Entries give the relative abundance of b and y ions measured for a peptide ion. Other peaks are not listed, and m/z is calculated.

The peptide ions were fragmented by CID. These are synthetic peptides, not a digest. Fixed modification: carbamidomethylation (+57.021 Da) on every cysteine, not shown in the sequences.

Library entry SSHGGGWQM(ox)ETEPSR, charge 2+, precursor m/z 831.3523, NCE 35
MZ 744.320; rel 100.0; label y13(2+)
MZ 359.204; rel 34.0; label y3
MZ 1350.574; rel 33.0; label y12
MZ 1303.501; rel 26.0; label b12
MZ 1293.553; rel 14.0; label y11
MZ 589.294; rel 12.0; label y5
MZ 669.274; rel 9.0; label b7
MZ 718.337; rel 9.0; label y6
MZ 787.836; rel 9.0; label y14(2+)
MZ 488.246; rel 8.0; label y4
MZ 865.372; rel 8.0; label y7
MZ 797.333; rel 7.0; label b8
MZ 993.431; rel 7.0; label y8
MZ 1073.411; rel 7.0; label b10
MZ 312.130; rel 6.0; label b3
MZ 426.173; rel 5.0; label b5
MZ 944.368; rel 5.0; label b9
MZ 1236.531; rel 5.0; label y10
MZ 590.259; rel 4.0; label y9(2+)
MZ 1174.458; rel 4.0; label b11
MZ 1179.510; rel 4.0; label y9
MZ 369.152; rel 3.0; label b4
MZ 618.769; rel 2.0; label y10(2+)
MZ 675.791; rel 2.0; label y12(2+)
MZ 700.780; rel 2.0; label b13(2+)
MZ 1487.586; rel 2.0; label b14
MZ 483.195; rel 1.0; label b6

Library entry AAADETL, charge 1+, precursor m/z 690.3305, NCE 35
MZ 559.236; rel 100.0; label b6
MZ 458.188; rel 49.0; label b5
MZ 548.256; rel 15.0; label y5
MZ 329.146; rel 10.0; label b4
MZ 362.192; rel 3.0; label y3
MZ 477.219; rel 3.0; label y4
MZ 233.150; rel 1.0; label y2

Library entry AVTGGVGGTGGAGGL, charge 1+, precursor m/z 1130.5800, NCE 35
MZ 960.474; rel 100.0; label y13
MZ 646.315; rel 81.8; label y9
MZ 859.427; rel 61.0; label y12
MZ 885.442; rel 50.6; label b12
MZ 942.464; rel 48.0; label b13
MZ 999.485; rel 32.5; label b14
MZ 802.405; rel 26.0; label y11
MZ 700.362; rel 16.9; label b9
MZ 589.294; rel 15.6; label y8
MZ 745.384; rel 11.7; label y10
MZ 814.405; rel 10.4; label b11
MZ 532.273; rel 7.8; label y7
MZ 757.384; rel 7.8; label b10
MZ 599.315; rel 3.9; label b8
MZ 431.225; rel 2.6; label y6
MZ 485.272; rel 2.6; label b6
MZ 386.203; rel 1.3; label b5
MZ 542.293; rel 1.3; label b7
MZ 1059.543; rel 1.3; label y14